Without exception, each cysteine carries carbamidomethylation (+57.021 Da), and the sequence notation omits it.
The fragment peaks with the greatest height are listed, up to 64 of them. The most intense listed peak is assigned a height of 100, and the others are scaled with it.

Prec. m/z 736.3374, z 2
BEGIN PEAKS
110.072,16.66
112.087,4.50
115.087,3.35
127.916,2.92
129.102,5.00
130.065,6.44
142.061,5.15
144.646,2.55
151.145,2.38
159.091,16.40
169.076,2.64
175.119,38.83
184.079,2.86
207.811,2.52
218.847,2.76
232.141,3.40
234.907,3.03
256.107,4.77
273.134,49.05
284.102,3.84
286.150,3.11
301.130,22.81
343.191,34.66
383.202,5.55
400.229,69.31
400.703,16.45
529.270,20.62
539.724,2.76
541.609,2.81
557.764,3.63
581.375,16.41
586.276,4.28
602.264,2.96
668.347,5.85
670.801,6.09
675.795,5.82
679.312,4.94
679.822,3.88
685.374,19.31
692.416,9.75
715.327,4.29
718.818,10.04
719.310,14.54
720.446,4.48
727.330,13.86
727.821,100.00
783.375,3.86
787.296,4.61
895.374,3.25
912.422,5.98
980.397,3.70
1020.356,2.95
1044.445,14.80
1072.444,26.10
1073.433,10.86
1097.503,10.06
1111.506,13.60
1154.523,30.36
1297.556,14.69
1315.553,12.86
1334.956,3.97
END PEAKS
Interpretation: NWGGQEDREPAGR (very high)
Modifications: none; Calculated monoisotopic mass: 1470.6600 Da; Mass error: +0.2 ppm; Explained intensity: 74%; Bonds covered: 9 of 12; Source protein: Pre-B-cell leukemia transcription factor-interacting protein 1 (PBXIP1, Q96AQ6); Position in protein: 504-516; Species: Homo sapiens
Identified fragments: 112.087 is immonium R-NH3; 159.091 is immonium W; 175.119 is y1; 232.141 is y2; 273.134 is a2; 284.102 is b2-NH3; 286.150 is y3-NH3; 301.130 is b2; 343.191 is y6(2+); 383.202 is y4-NH3; 400.229 is y4; 400.703 is y7(2+); 529.270 is y5; 557.764 is y10(2+); 586.276 is y11(2+); 668.347 is y6-NH3; 670.801 is y12-NH3(2+); 679.312 is y12(2+); 685.374 is y6; 727.330 is precursor-H2O(2+); 727.821 is precursor-NH3(2+); 783.375 is y7-NH3; 787.296 is b7; 912.422 is y8-NH3; 1044.445 is a9; 1072.444 is b9; 1097.503 is y10-NH3; 1154.523 is y11-NH3; 1297.556 is b12

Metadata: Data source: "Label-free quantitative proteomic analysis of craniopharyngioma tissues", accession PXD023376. Biological source: Homo sapiens. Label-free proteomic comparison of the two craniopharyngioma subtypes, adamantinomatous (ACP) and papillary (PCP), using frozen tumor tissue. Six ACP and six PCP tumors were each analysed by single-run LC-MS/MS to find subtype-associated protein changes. Digestion was done with trypsin. Which instrument and fragmentation? Q Exactive Plus and HCD.